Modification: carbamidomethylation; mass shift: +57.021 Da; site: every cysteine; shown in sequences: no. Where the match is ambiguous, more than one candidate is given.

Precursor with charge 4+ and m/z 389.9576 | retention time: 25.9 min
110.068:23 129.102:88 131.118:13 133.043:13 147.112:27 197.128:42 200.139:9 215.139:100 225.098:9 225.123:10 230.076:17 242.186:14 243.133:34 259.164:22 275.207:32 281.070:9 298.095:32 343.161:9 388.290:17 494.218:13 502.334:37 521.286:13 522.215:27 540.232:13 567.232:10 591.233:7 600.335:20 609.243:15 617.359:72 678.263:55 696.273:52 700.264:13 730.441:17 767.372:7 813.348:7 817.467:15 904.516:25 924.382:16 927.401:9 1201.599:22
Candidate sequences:
1. LELCHSSLDNLKK (0.99)
PTMs: only the fixed ones | Monoisotopic mass: 1555.8028 Da | Intensity explained: 63% | Protein's organism: Sordaria macrospora | Neutral mass: 1555.801 Da | Stretches of unproven order: L1-E2
Identified fragments: 215.139 a2 | 129.102 y1-18 | 617.359 y5 | 502.334 y4 | 243.133 b2 | 298.095 int CH | 275.207 y2 | 147.112 y1 | 904.516 y8 | 1201.599 y10 | 600.335 y5-17 | 230.076 int DN | 730.441 y6 | 388.290 y3 | 817.467 y7 | 242.186 int LK | 133.043 imm(C(cam)) | 521.286 y9^2 | 225.123 b2-18 | 343.161 int LDN | 225.098 int HS

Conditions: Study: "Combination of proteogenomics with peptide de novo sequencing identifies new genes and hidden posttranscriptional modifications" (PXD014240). Derived from Sordaria macrospora. The sample: strain: R19027 (wild type); genotype: wild type; genome: PRJNA391581; material: mycelium; time: 7 days; medium: BMM liquid medium; method: trypsin digestion, pH 8. The digest was prepared with trypsin.